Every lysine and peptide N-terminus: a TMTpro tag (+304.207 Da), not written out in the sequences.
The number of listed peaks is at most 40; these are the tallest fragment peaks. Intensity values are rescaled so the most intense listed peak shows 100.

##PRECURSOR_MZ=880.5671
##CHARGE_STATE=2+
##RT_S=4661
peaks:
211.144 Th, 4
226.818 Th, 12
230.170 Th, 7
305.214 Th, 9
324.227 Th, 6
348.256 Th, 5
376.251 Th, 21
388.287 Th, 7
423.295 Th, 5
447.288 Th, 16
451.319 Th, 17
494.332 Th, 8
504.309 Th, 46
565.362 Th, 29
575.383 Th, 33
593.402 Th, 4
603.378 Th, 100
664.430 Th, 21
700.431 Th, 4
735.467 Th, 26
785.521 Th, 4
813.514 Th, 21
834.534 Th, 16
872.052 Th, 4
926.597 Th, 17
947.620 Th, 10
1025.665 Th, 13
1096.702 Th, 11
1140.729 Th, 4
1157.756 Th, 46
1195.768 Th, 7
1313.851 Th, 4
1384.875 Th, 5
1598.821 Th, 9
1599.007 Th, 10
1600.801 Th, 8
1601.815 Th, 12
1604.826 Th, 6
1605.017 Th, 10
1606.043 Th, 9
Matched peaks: y(1) = 451.319 | y(2) = 565.362 | y(3) = 664.430 | y(4) = 735.467 | y(5) = 834.534 | y(6) = 947.620 | y(8) = 1157.756 | y(10) = 1313.851 | y(11) = 1384.875 | b(1) = 376.251 | b(2) = 447.288 | b(3) = 504.309 | b(4) = 603.378 | b(5) = 700.431 | b(6) = 813.514 | b(7) = 926.597 | b(8) = 1025.665 | b(9) = 1096.702 | b(10) = 1195.768 | y(8)-NH3 = 1140.729 | a(1) = 348.256 | a(4) = 575.383 | a(6) = 785.521 | precursor-NH3(2+) = 872.052 | internal PI = 211.144 | internal PII = 324.227 | internal VPII = 423.295 | internal PIIVA = 494.332 | internal PIIVAV = 593.402 | whole tag = 305.214
Suggested sequence: AAGVPIIVAVNK (prob. 99%)
Modified residues: only the fixed ones
Calculated monoisotopic mass: 1759.1217 Da
Precursor mass error: -1.2 ppm
Intensity explained: 85%
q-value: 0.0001
Protein match: Translation initiation factor IF-2 (infB, Q6MMS6)
Species: Bdellovibrio bacteriovorus
Precursor neutral mass: 1759.120 Da

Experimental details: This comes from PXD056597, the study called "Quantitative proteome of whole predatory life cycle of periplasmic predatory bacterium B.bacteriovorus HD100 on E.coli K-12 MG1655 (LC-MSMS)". This one is from Bdellovibrio bacteriovorus HD100. Conditions of this sample: strain: HD100 and K-12 MG1655; material: cell pellet; genotype: wild type; medium: Ca/HEPES buffer. Digestion of the proteins employed trypsin. Acquisition instrument: Orbitrap Fusion Lumos.